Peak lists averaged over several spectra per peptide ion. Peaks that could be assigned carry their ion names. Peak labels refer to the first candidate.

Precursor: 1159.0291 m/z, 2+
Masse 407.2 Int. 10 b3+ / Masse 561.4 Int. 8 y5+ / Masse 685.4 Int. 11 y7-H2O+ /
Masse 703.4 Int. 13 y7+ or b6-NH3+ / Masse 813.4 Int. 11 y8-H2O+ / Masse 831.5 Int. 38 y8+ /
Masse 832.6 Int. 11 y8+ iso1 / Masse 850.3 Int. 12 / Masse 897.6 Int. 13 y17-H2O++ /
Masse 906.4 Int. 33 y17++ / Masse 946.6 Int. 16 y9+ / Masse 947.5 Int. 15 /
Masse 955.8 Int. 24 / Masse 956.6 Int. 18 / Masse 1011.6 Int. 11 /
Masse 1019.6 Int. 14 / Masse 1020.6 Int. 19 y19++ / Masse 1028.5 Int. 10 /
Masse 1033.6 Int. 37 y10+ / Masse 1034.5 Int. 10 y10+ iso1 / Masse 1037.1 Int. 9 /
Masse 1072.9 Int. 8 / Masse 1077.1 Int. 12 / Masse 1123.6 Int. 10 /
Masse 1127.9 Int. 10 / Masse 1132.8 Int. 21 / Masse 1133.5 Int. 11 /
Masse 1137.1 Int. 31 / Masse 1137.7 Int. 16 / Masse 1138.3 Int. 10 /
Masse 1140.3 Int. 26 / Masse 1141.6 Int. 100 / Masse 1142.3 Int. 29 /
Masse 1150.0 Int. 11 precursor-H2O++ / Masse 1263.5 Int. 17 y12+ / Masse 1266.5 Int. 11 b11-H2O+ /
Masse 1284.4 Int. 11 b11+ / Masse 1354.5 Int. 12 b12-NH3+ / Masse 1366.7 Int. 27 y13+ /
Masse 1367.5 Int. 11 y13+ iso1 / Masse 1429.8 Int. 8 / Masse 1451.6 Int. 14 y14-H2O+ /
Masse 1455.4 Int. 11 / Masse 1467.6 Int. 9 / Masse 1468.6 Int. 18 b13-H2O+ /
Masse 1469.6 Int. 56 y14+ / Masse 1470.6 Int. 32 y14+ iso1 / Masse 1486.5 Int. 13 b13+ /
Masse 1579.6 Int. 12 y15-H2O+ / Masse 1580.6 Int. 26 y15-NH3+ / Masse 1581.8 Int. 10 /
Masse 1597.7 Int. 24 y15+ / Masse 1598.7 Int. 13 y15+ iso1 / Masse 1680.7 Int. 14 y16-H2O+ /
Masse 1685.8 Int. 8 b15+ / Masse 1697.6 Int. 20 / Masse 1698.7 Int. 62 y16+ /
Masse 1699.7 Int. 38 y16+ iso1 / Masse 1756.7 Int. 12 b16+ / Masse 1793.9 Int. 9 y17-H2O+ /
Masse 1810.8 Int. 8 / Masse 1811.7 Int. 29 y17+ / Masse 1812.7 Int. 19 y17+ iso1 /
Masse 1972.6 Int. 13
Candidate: YNEVLTQCCTESDKAACLTPK (very strong)
Chemical formula: C96H157N25O35S3
Intensity explained: 60%
Backbone bonds with an ion: 13 of 20
Organism: Rattus norvegicus

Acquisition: Species sampled: Rattus norvegicus. Fragmentation was done with CID. Low-resolution MS/MS; allow 0.5 m/z on fragment masses.